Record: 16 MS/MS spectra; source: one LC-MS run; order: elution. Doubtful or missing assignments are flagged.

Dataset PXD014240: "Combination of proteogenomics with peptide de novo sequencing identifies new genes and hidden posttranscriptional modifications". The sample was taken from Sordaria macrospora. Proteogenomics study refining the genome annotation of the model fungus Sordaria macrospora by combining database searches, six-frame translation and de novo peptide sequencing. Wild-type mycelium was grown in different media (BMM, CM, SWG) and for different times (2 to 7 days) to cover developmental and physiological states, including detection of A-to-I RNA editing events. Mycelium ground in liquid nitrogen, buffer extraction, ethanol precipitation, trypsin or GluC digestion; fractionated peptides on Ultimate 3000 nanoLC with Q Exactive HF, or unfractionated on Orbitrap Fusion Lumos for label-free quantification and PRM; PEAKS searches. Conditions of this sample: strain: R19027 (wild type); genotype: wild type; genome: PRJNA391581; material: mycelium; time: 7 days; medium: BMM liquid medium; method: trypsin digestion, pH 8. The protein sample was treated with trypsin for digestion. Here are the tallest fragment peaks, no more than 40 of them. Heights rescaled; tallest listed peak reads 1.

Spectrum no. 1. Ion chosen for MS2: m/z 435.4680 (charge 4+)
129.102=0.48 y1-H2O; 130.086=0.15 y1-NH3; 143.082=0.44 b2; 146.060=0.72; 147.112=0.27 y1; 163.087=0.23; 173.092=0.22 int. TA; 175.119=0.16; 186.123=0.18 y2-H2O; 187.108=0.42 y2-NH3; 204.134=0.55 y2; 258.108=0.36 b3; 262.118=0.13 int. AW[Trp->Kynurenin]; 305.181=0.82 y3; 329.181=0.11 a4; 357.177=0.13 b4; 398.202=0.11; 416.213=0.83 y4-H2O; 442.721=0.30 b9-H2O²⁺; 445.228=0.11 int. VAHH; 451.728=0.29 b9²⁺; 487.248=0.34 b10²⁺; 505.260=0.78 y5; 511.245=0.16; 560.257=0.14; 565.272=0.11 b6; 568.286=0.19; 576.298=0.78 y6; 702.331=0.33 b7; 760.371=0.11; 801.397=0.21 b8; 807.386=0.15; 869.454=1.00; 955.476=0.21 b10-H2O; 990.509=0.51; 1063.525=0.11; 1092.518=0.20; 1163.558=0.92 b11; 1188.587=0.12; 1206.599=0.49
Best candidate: AADVAHHVTAW[Trp->Kynurenin]AAETGK (fairly high)
Chemical formula: C75H115N23O25; Theoretical neutral mass: 1737.8434 Da; Error: -0.3 ppm; Explained intensity: 68%; From protein: PH domain-containing protein (SMACR_00211, A0A8S9A1B3); Residues the ladder does not order: A5-H6, A13-E14

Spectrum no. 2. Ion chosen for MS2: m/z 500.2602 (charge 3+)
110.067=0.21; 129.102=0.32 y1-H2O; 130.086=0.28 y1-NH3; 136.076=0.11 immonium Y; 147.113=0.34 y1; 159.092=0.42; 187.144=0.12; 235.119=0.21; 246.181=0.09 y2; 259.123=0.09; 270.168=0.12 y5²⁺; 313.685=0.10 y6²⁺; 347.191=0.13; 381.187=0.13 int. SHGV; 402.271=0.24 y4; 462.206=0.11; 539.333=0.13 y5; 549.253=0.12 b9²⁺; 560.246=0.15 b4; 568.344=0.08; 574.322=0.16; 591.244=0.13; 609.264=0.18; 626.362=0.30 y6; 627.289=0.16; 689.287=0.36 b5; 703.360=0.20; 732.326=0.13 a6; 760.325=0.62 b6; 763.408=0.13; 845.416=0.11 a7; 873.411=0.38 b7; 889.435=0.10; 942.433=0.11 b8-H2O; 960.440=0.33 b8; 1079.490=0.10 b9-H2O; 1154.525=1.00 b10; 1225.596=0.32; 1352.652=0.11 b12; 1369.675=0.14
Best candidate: [Glu->pyro-Glu]-EEYREAISHGVVK (medium)

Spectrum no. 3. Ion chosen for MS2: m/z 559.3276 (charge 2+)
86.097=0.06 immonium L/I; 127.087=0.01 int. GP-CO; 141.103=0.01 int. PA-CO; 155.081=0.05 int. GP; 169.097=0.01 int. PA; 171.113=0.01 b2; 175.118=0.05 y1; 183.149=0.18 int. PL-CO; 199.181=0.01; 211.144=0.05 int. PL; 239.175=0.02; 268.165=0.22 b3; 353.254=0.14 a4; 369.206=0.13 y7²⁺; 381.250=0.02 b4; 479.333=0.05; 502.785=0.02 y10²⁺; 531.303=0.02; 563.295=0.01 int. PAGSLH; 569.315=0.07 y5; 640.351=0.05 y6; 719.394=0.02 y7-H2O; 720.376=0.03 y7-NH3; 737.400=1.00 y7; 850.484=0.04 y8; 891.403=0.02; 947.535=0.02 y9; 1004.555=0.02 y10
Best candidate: LGPLPAGSLHR (high)
Chemical formula: C50H84N16O13; Theoretical neutral mass: 1116.6404 Da; Error: +0.2 ppm; Explained intensity: 95%; From protein: Uncharacterized protein (SMACR_05066, A0A8S8ZZA4); Residues the ladder does not order: G7-H10

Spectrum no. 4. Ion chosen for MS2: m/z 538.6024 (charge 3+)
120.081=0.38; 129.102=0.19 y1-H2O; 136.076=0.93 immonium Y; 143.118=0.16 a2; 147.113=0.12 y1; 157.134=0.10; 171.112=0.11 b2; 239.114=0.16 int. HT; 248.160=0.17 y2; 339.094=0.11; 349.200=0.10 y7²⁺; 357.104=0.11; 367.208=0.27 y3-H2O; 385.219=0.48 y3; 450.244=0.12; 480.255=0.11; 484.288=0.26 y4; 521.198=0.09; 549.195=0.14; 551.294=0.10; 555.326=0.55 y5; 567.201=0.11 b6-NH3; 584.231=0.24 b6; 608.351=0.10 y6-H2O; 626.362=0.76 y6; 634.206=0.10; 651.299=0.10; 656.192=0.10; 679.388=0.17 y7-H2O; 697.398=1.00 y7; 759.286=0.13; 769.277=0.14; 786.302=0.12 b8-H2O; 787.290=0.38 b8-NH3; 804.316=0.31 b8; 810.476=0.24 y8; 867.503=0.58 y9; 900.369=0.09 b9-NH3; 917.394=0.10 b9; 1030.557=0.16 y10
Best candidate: LGNDSN[Ammonia-loss]YGLAAAVHTK (very low); or LGN[Ammonia-loss]DSNYGLAAAVHTK (very low)

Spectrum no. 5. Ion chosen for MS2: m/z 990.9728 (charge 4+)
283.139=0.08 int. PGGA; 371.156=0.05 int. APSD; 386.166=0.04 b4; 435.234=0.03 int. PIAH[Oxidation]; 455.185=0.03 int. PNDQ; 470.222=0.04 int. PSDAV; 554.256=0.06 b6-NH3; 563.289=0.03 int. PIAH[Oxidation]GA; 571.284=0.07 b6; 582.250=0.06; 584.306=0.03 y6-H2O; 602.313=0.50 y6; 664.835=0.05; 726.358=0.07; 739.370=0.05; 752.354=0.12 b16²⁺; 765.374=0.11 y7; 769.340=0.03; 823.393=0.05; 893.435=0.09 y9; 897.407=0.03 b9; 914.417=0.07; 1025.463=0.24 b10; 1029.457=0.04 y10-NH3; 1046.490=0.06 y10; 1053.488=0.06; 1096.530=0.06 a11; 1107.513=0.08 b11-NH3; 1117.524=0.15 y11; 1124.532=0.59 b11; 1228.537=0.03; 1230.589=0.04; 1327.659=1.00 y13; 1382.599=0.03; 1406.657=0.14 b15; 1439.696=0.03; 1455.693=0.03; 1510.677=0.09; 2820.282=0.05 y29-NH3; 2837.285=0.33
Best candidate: AGQEGKPNDQVPGGAPSDAVATESNQQPIAH[Oxidation]GAYPGTAEK (low)

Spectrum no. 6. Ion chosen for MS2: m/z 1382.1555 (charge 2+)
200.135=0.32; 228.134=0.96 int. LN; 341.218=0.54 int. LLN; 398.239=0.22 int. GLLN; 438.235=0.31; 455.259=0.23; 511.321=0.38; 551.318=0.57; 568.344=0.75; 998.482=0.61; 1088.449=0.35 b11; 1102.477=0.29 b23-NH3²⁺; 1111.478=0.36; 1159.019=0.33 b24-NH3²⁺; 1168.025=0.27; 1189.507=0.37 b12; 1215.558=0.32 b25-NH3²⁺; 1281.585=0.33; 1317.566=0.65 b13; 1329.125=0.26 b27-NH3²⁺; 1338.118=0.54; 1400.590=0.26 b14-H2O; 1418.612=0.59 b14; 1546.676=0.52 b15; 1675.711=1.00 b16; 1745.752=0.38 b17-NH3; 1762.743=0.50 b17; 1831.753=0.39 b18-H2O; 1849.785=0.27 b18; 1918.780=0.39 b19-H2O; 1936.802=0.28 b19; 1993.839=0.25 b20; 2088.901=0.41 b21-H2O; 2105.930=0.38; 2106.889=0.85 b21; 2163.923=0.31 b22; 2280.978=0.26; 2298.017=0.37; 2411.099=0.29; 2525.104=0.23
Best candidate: SQGTSQTSSSHTQTQESSSGLGGLLNIA (fairly high)
Chemical formula: C110H183N35O48; Theoretical neutral mass: 2762.2955 Da; Error: +0.4 ppm; Explained intensity: 63%; From protein: DUF7721 domain-containing protein (SMACR_00186, A0A8S9A4J2); Residues the ladder does not order: S1-H11, G23-A28

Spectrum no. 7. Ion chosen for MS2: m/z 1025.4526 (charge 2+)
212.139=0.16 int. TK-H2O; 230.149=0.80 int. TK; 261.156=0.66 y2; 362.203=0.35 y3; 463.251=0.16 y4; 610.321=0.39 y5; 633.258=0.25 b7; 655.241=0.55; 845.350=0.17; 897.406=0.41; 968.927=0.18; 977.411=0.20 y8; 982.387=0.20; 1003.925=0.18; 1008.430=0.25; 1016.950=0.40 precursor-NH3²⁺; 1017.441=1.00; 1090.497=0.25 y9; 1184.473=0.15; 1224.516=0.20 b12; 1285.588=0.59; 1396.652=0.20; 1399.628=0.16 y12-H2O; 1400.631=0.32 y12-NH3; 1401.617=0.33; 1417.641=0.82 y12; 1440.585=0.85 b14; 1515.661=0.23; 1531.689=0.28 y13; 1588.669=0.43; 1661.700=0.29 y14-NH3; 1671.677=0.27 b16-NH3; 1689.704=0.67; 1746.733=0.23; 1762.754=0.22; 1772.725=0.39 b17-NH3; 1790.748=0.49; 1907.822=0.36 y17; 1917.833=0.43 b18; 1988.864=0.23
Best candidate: AADGGFNPTELETDFTTKN with a sodium ion in place of a proton (+21.982 Da) (unlocalised) (fairly high)
From protein: DUF7871 domain-containing protein (SMACR_00721, A0A8S9A3T3)

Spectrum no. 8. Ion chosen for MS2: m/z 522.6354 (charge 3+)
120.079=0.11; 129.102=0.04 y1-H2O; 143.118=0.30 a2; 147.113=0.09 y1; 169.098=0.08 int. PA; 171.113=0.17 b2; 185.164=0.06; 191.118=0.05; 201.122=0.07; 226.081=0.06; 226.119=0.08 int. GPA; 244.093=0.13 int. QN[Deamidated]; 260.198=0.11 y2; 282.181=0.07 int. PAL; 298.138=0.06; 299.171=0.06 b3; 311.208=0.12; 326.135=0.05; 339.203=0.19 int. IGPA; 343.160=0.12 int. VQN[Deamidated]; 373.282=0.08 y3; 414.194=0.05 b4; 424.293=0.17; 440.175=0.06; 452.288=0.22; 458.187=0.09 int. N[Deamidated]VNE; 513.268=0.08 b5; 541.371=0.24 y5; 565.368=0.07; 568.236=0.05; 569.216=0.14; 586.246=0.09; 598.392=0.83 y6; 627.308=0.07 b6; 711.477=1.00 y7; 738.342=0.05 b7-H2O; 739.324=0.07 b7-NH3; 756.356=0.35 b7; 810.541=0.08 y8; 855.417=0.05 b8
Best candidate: AVQN[Deamidated]VNEVIGPALIK (fairly high)
Chemical formula: C70H120N18O22; Theoretical neutral mass: 1564.8825 Da; Error: +1.2 ppm; Explained intensity: 77%; From protein: Enolase (SMACR_00379, A0A8S8ZQ61); Residues the ladder does not order: A1-V2, P11-A12

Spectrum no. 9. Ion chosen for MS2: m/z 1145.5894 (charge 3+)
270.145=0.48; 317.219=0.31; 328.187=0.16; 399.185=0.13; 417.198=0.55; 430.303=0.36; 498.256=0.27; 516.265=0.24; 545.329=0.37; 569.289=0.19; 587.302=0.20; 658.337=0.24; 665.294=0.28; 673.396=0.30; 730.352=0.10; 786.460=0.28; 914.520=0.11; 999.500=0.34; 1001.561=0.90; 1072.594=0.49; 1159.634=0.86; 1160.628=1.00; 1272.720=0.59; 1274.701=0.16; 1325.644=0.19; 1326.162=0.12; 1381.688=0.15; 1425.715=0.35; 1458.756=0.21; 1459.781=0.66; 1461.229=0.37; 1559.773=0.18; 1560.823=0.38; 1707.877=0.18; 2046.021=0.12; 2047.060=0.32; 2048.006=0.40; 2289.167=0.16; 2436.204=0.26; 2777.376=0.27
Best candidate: not identified

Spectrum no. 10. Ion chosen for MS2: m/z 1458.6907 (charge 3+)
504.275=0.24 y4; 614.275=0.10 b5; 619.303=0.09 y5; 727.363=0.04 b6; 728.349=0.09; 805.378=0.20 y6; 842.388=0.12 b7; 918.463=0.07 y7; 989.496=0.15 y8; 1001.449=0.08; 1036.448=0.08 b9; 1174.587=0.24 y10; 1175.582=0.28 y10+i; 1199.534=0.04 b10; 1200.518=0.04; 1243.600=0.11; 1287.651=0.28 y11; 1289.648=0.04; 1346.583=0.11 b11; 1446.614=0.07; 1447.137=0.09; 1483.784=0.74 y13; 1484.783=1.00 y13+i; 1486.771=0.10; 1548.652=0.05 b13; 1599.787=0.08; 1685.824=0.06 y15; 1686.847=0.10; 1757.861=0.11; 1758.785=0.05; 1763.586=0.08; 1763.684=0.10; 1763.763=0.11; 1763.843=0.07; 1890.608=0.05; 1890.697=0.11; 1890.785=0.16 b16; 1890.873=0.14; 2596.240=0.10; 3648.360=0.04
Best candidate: IEEQNLN[Deamidated]GHYFSDVDQPGKETSQASDPVLGQALWDLSER (fairly high)
Chemical formula: C189H285N51O69; Theoretical neutral mass: 4373.0360 Da; Error: +3.3 ppm; Explained intensity: 69%; From protein: Uncharacterized protein (SMACR_03183, A0A8S8ZYU0); Residues the ladder does not order: I1-N5, G8-H9, S12-D13, V14-Q16, P17-A24, S25-D26, P27-V28, G30-Q31, L36-R39

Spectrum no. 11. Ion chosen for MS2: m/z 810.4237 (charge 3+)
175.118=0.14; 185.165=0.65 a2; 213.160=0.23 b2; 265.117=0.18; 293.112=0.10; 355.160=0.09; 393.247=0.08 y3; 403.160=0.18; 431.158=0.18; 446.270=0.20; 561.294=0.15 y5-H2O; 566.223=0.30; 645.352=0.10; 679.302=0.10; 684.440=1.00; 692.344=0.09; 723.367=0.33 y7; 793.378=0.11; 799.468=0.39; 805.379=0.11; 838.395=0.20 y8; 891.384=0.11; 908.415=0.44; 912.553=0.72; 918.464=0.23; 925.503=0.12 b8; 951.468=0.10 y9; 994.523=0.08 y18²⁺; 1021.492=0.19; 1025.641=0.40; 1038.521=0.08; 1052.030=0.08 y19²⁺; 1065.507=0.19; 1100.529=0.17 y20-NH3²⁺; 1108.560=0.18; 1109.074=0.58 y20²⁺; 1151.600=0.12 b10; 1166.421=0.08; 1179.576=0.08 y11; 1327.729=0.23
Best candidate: IVNDDVLRPEVLN[Deamidated]LDSGADFVK (low)

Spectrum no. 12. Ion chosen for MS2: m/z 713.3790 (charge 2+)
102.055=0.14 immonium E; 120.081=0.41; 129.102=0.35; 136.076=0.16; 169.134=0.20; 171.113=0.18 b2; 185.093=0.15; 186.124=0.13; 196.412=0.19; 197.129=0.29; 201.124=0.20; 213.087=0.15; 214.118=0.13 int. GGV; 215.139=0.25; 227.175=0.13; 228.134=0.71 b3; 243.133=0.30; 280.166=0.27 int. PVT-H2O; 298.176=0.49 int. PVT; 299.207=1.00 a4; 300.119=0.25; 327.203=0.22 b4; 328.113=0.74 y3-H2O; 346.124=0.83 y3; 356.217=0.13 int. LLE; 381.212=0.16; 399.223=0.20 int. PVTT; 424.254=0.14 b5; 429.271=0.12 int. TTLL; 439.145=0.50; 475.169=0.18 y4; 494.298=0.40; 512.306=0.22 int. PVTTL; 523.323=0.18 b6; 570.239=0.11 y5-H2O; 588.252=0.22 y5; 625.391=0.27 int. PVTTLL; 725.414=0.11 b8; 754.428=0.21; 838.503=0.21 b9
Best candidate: LGGVPVTTLLETD[Dehydrated]E (medium); or LGGVPVTTLLET[Dehydrated]DE (very low); or LGGVPVTTLLETDE[Dehydrated] (very low)
From protein: adenine phosphoribosyltransferase (SMACR_04987, A0A8S8ZF45)

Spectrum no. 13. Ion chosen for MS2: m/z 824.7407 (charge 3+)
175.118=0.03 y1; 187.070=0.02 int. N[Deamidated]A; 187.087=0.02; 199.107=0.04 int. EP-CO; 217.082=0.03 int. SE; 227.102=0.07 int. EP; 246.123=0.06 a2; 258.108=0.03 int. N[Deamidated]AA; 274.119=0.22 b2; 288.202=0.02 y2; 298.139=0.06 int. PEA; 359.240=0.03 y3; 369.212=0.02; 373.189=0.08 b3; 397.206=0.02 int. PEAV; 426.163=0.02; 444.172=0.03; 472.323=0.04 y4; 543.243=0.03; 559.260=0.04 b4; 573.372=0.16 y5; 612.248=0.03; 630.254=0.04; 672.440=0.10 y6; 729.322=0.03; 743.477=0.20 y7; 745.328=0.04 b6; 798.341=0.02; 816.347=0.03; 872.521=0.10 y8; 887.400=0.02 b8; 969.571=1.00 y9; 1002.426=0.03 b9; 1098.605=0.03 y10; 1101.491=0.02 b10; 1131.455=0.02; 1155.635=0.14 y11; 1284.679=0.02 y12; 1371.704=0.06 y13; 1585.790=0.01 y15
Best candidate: SWVWN[Deamidated]AAADVSEGEPEAVTLAIR (fairly high)
Chemical formula: C110H166N28O37; Theoretical neutral mass: 2471.1969 Da; Error: +1.4 ppm; Explained intensity: 91%; From protein: RanBD1 domain-containing protein (SMACR_01879, A0A8S8ZYP0); Residues the ladder does not order: S1-W2, N5-A6

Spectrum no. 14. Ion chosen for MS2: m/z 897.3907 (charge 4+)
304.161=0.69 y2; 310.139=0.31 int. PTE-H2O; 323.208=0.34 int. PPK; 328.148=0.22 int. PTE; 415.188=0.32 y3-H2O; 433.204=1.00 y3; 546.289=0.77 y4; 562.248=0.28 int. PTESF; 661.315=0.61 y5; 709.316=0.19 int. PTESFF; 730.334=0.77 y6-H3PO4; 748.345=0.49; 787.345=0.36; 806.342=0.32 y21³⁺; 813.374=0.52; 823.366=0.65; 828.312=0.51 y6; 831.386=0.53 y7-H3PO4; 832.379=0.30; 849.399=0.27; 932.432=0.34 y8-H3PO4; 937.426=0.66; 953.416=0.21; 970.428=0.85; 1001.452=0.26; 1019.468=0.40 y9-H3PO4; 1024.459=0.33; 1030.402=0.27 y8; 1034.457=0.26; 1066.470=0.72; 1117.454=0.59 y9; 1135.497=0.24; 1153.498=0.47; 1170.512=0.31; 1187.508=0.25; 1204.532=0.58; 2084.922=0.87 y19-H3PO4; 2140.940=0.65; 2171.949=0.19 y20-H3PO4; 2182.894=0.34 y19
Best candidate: TVPTESFFNFFSPPKAPTDDDESTTS[Phospho]DIEER (medium); or TVPTESFFNFFSPPKAPTDDDEST[Phospho]TSDIEER (very low)
From protein: Nucleosome assembly protein (SMACR_04506, A0A8S9A309)

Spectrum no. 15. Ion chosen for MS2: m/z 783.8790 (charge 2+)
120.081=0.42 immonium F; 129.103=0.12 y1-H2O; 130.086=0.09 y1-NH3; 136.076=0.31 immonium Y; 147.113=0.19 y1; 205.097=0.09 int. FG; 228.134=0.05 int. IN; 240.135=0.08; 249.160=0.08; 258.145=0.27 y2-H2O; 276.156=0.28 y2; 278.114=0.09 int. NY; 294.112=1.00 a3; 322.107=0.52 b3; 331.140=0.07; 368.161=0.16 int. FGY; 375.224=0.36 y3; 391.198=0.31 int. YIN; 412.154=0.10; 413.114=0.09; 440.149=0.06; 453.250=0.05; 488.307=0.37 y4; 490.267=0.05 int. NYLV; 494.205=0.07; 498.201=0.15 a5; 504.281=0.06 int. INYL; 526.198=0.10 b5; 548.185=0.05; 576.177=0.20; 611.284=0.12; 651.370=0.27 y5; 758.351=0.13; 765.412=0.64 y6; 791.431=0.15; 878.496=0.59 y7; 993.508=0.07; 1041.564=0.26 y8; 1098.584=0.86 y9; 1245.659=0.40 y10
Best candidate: C[Trioxidation]GIFGYINYLVEK (fairly high)
Chemical formula: C72H107N15O22S; Theoretical neutral mass: 1565.7436 Da; Error: -0.1 ppm; Explained intensity: 86%; From protein: glutamine--fructose-6-phosphate transaminase (isomerizing) (SMACR_00314, A0A8S9A5X9); Residues the ladder does not order: C1-I3

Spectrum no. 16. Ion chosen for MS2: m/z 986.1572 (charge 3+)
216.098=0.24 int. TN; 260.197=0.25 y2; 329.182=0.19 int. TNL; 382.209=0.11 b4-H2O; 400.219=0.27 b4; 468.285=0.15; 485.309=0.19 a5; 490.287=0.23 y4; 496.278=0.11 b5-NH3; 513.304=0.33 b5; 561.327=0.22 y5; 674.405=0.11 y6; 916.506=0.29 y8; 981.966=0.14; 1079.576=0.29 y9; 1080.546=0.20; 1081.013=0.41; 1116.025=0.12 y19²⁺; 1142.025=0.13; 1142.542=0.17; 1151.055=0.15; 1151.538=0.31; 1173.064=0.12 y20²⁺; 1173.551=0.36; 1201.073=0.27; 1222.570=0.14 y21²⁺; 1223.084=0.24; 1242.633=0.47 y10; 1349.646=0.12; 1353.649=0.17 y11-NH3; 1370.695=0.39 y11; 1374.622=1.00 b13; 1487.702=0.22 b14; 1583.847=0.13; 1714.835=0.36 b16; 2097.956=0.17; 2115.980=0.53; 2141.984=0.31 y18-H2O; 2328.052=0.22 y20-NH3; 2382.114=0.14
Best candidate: LATNLVNAPTPEDLVQYYNQLATELK with a calcium ion in place of two protons (+37.947 Da); the site is not settled (fairly high)
From protein: Phosphoacetylglucosamine mutase (SMACR_05188, A0A8S8ZSI7)